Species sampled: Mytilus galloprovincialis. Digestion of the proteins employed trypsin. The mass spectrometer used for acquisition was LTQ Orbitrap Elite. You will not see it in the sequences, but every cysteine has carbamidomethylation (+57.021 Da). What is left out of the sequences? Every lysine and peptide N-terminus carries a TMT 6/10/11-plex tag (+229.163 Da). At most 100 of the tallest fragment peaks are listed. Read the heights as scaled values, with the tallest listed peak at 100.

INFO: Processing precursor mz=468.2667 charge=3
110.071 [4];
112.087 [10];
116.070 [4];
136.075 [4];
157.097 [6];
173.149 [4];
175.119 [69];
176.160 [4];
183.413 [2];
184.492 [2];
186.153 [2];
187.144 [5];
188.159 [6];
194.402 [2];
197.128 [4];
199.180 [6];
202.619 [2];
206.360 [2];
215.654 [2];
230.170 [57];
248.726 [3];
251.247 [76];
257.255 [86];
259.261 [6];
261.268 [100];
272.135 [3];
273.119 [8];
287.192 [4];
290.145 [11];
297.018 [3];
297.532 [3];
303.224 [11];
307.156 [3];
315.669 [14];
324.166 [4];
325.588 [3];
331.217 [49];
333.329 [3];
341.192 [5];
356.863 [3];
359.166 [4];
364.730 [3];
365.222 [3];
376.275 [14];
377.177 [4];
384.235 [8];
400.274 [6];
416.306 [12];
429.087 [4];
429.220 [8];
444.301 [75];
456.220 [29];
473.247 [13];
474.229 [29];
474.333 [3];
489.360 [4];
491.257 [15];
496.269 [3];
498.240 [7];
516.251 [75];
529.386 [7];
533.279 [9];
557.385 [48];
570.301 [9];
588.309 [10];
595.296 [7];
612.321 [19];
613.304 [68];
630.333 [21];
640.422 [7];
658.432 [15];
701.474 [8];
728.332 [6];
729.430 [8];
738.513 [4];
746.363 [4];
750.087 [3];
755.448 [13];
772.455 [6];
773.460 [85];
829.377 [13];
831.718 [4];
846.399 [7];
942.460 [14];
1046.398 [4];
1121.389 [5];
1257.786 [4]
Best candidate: TLLTDPSRDR
Estimated confidence: 99%
Mods: only the fixed ones
Molecular formula: C56[13C]4H104N17[15N]O20
Monoisotopic mass: 1401.7779 Da
Intensity explained: 59%
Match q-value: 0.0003
Identified fragments:
- 112.087: imm(R-NH3)
- 175.119: y(1)+
- 230.170: tag ion
- 272.135: y(2)-H2O+
- 273.119: y(2)-NH3+
- 290.145: y(2)+
- 303.224: a(1)+
- 307.156: y(5)-NH3++
- 315.669: y(5)++
- 331.217: b(1)+
- 341.192: internal PSR
- 359.166: internal SRD
- 416.306: a(2)+
- 429.220: y(3)-NH3+
- 444.301: b(2)+
- 456.220: internal DPSR
- 516.251: y(4)-NH3+
- 529.386: a(3)+
- 533.279: y(4)+
- 557.385: b(3)+
- 612.321: y(5)-H2O+
- 613.304: y(5)-NH3+
- 630.333: y(5)+
- 640.422: b(4)-H2O+
- 658.432: b(4)+
- 728.332: y(6)-NH3+
- 755.448: b(5)-H2O+
- 773.460: b(5)+
- 829.377: y(7)-NH3+
- 846.399: y(7)+
- 942.460: y(8)-NH3+